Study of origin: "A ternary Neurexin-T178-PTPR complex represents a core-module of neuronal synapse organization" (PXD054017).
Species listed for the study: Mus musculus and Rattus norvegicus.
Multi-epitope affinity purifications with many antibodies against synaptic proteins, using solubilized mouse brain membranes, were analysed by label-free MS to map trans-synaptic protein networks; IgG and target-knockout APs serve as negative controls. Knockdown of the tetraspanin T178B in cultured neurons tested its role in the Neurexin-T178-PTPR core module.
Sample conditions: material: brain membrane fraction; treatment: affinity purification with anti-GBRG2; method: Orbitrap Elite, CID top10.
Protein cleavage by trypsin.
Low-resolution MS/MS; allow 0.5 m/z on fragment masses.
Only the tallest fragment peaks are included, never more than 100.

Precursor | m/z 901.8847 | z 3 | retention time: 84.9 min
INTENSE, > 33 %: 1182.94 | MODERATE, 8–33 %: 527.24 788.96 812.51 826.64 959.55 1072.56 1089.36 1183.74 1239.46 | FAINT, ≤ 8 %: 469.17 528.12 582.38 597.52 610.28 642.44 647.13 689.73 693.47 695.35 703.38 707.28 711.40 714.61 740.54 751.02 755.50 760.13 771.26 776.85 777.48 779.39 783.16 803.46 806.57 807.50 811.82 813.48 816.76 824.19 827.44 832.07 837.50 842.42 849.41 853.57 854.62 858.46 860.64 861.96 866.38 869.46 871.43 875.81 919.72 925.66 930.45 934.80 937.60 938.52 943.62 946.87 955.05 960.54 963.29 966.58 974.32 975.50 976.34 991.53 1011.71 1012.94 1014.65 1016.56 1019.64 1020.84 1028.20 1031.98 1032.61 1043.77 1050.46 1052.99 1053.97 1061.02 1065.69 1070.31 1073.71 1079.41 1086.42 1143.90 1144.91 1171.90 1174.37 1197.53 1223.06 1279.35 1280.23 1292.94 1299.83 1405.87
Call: IIIPQDVGLTILKGAVLFGLDPAVIK, probability 99%
PTMs: none
Theoretical neutral mass: 2702.6350 Da
Annotation: y23++ at 1182.94, y23+++ at 788.96, y24++ at 1239.46, y8 at 812.51, y9 at 959.55, y5 at 527.24, y24+++ at 826.64, y10 at 1072.56, b21++ at 1089.36, y19++ at 963.29, y21++ at 1070.31, y7 at 755.50, y9 M+1 at 960.54, y8 M+1 at 813.48, b10-H2O at 1032.61, y13 at 1299.83, y5 M+1 at 528.12, y14++ at 714.61, y10 M+1 at 1073.71